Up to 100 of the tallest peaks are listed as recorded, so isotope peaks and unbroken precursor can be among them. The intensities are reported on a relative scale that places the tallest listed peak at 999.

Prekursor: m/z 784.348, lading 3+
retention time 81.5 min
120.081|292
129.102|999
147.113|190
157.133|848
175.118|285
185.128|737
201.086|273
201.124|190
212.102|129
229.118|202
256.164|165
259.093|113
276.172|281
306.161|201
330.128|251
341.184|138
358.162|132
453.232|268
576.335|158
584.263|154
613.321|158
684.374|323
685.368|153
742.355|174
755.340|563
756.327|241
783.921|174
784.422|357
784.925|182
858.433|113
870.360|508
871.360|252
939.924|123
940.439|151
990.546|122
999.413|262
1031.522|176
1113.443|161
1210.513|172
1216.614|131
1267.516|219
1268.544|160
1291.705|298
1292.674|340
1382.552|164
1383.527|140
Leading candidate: ALAEEVEVQDGPNEDGNMFMR (confident, 99%)
Mods: none; Elemental formula: C97H151N27O37S2; Calculated monoisotopic mass: 2350.0206 Da; Bond coverage: 15 of 20; Protein match: Cytochrome c-1 (Cyc1, D3ZFQ8); Position in protein: 148-168; Observed mass: 2350.022 Da; Order not fixed by the main ion series: A1-L2, E4-V6, V8-Q9, G16-N17
Fragment matches: 175.118 y1, 306.161 y2, 453.232 y3, 584.263 y4, 755.340 y6, 870.360 y7, 999.413 y8, 1113.443 y9, 1210.513 y10, 1267.516 y11, 1382.552 y12, 185.128 b2, 256.164 b3, 613.321 b6, 742.355 b7, 157.133 a2, 201.086 int AE, 201.124 int EV-28, 212.102 int PN, 229.118 int EV, 259.093 int EE, 330.128 int AEE, 358.162 int EEV, 120.081 imm F, 871.360 y7 M+1

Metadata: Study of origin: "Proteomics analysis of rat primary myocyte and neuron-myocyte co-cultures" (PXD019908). Sampled organism(s): Rattus norvegicus. Sample conditions: material: neonatal cardiomyocyte and sympathetic neuron co-culture cells; treatment: co-culture with sympathetic stellate neurons. The digestion used trypsin. Note that the instrument was Q Exactive.